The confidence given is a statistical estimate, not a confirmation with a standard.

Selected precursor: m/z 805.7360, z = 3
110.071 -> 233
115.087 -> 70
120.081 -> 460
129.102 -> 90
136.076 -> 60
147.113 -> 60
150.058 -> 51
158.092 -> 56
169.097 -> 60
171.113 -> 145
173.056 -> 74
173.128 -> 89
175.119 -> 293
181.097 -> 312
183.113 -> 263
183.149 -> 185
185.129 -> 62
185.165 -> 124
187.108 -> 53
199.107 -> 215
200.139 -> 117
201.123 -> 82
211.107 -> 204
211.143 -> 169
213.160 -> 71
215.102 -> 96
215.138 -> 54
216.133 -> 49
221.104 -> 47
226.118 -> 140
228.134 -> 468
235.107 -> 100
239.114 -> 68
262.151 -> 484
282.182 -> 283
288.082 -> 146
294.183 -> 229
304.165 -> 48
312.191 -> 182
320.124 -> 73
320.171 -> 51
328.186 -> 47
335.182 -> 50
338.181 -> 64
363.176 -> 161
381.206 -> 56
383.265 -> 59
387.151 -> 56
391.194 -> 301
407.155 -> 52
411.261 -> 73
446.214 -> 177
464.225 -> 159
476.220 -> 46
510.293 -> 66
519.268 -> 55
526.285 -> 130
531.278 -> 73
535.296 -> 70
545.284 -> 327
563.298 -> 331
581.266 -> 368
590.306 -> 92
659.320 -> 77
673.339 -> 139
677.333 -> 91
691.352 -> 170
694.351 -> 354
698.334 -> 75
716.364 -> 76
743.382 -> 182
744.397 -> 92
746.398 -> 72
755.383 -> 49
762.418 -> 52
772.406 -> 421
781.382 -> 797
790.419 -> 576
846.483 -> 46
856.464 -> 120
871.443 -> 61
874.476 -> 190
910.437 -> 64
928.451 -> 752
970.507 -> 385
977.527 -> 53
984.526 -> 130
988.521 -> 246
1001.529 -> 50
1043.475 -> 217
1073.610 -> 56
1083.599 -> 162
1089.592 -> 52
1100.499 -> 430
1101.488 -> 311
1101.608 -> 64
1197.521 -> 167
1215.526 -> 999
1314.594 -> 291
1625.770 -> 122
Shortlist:
* LNPQHTVPTLVDGDFSLW[Trp->Kynurenin]ESR (prob. 0.90)
PTMs: oxidation to kynurenine on W18
Chemical formula: C107H163N29O35
Calculated monoisotopic mass: 2414.1866 Da
Mass error: -0.2 ppm
Bond coverage: 16 of 20
Explained peaks: {"immonium H": 110.07, "immonium F": 120.08, "y1-NH3": 158.09, "int(PT-CO)": 171.11, "int(DG)": 173.06, "int(TV-CO)": 173.13, "y1": 175.12, "int(PT-H2O)": 181.10, "int(TV-H2O)": 183.11, "int(LV-CO)": 185.17, "int(VD-CO)": 187.11, "int(PT)": 199.11, "a2": 200.14, "int(TV)": 201.12, "b2-NH3": 211.11, "int(LV)": 213.16, "int(VD)": 215.10, "int(TL)": 215.14, "int(HT-H2O)": 221.10, "int(PQ)": 226.12, "b2": 228.13, "int(FS)": 235.11, "int(HT)": 239.11, "y2": 262.15, "int(DGD)": 288.08, "int(PTL-H2O)": 294.18, "int(LW[Trp->Kynurenin])": 304.17, "int(PTL)": 312.19, "int(W[Trp->Kynurenin]E)": 320.12, "int(HTV-H2O)": 320.17, "int(LVD)": 328.19, "int(HTV)": 338.18, "int(PQH)": 363.18, "int(VDGD)": 387.15, "y3": 391.19, "int(W[Trp->Kynurenin]ES)": 407.16, "int(VPTL)": 411.26, "int(PQHT)": 464.23, "int(PTLVD)": 526.29, "y4": 581.27, "b5": 590.31, "b6-H2O": 673.34, "b6": 691.35, "y5": 694.35, "b7-H2O": 772.41, "y6": 781.38, "b7": 790.42, "y7-H2O": 910.44, "y7": 928.45, "b9-H2O": 970.51, "b9": 988.52, "y8": 1043.48, "a10": 1073.61, "b10-H2O": 1083.60, "y9": 1100.50, "b10": 1101.61, "y10-H2O": 1197.52, "y10": 1215.53, "y11": 1314.59, "y14": 1625.77}

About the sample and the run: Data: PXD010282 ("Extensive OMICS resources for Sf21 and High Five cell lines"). The study's record names Spodoptera frugiperda and Trichoplusia ni. Recorded for this sample: strain: Sf21; material: cells; extract: tryptic peptides, high pH reversed-phase prefractionated; method: MaxQuant Andromeda peak list, HCD FTMS. The digest was prepared with trypsin. Fragments with a clear isotope pattern were recalculated as singly charged ions.